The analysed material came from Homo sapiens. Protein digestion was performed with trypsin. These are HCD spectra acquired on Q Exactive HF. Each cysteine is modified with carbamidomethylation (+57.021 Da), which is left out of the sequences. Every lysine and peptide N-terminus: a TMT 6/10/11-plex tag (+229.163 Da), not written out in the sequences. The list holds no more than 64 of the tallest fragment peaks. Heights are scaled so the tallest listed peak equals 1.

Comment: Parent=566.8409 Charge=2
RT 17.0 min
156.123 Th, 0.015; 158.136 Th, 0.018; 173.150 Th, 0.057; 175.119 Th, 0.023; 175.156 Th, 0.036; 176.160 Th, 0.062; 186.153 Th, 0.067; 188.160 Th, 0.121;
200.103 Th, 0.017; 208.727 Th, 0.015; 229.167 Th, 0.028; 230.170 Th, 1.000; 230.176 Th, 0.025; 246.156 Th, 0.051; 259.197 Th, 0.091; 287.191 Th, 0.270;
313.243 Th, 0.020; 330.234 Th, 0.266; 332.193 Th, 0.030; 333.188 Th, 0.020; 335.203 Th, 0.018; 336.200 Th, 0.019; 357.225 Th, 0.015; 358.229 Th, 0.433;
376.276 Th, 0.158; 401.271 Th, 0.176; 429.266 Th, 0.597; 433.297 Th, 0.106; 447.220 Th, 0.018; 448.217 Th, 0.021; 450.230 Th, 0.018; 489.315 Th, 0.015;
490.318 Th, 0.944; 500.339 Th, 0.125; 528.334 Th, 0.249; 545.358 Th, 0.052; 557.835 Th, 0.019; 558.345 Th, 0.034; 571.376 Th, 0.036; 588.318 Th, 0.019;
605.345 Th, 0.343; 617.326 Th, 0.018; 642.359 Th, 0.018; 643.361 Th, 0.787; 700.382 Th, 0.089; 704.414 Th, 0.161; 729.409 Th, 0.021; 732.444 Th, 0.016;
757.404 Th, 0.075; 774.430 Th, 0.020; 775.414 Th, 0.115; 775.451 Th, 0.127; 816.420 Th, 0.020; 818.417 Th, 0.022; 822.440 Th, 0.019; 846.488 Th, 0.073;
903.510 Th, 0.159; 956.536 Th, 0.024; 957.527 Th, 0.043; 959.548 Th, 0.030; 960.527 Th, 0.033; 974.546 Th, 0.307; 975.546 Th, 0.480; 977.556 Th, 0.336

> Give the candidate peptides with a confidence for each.
GAAVDGGK (very strong)

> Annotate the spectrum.
230.170 (intact tag), 259.197 (a1), 287.191 (b1), 330.234 (a2), 358.229 (b2), 376.276 (y1), 401.271 (a3), 429.266 (b3), 433.297 (y2), 490.318 (y3), 500.339 (a4), 528.334 (b4), 557.835 (parent-H2O++), 588.318 (y4-NH3), 605.345 (y4), 643.361 (b5), 700.382 (b6), 704.414 (y5), 729.409 (a7), 757.404 (b7), 775.451 (y6), 846.488 (y7)

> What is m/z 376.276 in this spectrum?
The peak at m/z 376.276 is y1: the last residue (K), charge 1+.

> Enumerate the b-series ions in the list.
b1, b2, b3, b4, b5, b6 and b7.

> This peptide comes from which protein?
B-cell receptor-associated protein 31 (BCAP31, P51572), residues 160 to 167.

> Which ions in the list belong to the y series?
y1, y2, y3, y4, y5, y6 and y7.